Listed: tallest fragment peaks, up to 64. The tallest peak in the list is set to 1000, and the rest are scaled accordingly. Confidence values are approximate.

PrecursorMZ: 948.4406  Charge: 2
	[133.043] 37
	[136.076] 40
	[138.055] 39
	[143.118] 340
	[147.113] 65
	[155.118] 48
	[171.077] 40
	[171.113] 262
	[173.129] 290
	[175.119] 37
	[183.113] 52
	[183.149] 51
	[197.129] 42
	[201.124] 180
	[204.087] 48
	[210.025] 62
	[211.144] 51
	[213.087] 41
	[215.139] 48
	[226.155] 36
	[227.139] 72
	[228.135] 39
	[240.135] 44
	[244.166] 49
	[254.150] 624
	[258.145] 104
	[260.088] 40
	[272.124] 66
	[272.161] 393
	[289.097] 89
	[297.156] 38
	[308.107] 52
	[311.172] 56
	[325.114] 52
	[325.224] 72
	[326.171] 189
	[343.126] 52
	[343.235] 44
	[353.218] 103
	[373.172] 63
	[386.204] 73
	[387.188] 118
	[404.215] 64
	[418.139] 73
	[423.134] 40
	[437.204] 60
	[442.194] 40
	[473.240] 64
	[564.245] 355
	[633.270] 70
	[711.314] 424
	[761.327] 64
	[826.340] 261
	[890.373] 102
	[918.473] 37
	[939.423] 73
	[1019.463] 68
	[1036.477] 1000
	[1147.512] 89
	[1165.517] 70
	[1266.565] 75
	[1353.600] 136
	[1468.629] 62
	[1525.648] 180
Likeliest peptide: GITVGDSTEPLDFC[Carbamidomethyl]QEK
Match probability: 99%
Runners-up: none close
Bonds covered: 14 of 16
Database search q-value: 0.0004
Measured neutral mass: 1894.867 Da
Residues the ladder does not order: G1-I2, Q15-E16
Explained peaks: 1036.48 is y8 | 254.15 is b3-H2O | 711.31 is y5 | 272.16 is b3 | 564.25 is y4 | 143.12 is a2 | 173.13 is TV-CO internal | 171.11 is b2 | 826.34 is y6 | 326.17 is PLD internal | 1525.65 is y13 | 201.12 is TV internal | 1353.60 is y11 | 387.19 is y3-NH3 | 258.15 is y2-H2O | 353.22 is b4-H2O | 289.10 is C[Carbamidomethyl]Q internal | 1147.51 is y9-H2O | 1266.57 is y10 | 939.42 is y7 | 386.20 is y3-H2O | 418.14 is C[Carbamidomethyl]QE internal | 633.27 is PLDFC[Carbamidomethyl] internal | 1165.52 is y9 | 272.12 is VGD internal | 147.11 is y1 | 761.33 is PLDFC[Carbamidomethyl]Q internal | 473.24 is PLDF internal | 404.22 is y3 | 373.17 is TVGD internal | 1468.63 is y12 | 308.11 is FC[Carbamidomethyl] internal | 183.11 is TV-H2O internal | 183.15 is PL-CO internal | 211.14 is PL internal | 244.17 is a3 | 215.14 is IT internal | 197.13 is IT-H2O internal | 260.09 is GDS internal | 423.13 is DFC[Carbamidomethyl] internal | 133.04 is imm(C(cam))

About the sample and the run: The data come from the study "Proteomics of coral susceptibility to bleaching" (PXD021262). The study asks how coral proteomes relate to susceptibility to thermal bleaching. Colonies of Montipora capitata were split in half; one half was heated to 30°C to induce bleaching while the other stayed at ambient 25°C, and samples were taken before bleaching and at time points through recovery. The digest was prepared with trypsin. The fragmentation method was HCD, and the measurements were made on Q Exactive.